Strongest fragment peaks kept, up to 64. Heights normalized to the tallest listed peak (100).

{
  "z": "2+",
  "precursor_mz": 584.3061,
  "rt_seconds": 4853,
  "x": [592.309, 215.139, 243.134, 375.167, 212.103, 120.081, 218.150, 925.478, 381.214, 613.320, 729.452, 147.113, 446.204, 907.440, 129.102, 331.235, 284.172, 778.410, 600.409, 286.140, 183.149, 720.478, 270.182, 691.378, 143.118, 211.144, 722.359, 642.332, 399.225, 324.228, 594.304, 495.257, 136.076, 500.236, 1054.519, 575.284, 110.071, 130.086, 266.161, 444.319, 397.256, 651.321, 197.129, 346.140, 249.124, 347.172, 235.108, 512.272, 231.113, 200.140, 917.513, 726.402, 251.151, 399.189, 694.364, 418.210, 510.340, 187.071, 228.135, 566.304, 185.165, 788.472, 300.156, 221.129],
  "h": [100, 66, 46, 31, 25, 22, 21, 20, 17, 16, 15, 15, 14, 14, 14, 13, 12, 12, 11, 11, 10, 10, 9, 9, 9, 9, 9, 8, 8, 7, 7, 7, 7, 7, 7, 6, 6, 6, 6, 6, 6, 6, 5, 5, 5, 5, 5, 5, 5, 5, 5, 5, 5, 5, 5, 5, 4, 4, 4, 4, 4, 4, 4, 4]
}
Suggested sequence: IEFSVPNYAK
Reliability: almost certain
Modified residues: none; Molecular formula: C55H82N12O16; Calculated mass: 1166.5972 Da; Explained intensity: 60%; Protein match: Ethanolamine utilization protein EutQ (eutQ, D5RF27); Residues: 127-136; Neutral mass: 1166.598 Da; Residues whose order the peaks leave open: none
Labelled peaks:
120.081  imm F
129.102  y1-H2O
130.086  y1-NH3
136.076  imm Y
147.113  y1
197.129  internal VP
200.140  y2-H2O
212.103  internal PN
215.139  a2
218.150  y2
235.108  internal FS
243.134  b2
375.167  internal PNY
381.214  y3
446.204  internal PNYA
495.257  y4
575.284  y5-NH3
592.309  y5
691.378  y6
778.410  y7
925.478  y8
1054.519  y9

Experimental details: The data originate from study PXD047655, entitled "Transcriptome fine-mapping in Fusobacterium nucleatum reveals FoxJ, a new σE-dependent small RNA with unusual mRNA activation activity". Species of origin: Fusobacterium nucleatum subsp. nucleatum ATCC 23726. The study maps transcript 5' and 3' ends in Fusobacterium nucleatum and characterises FoxJ, a sigma E-dependent small RNA. Proteomics compared cells overexpressing FoxJ from a plasmid with empty-plasmid controls, by analysis of an excised SDS gel band and by label-free total proteome analysis. Recorded for this sample: strain: ATCC 23726; material: cells; genome: NZ_CP028109.1. Digestion was done with trypsin. Instrument used: Orbitrap Fusion. Fragmentation used: HCD.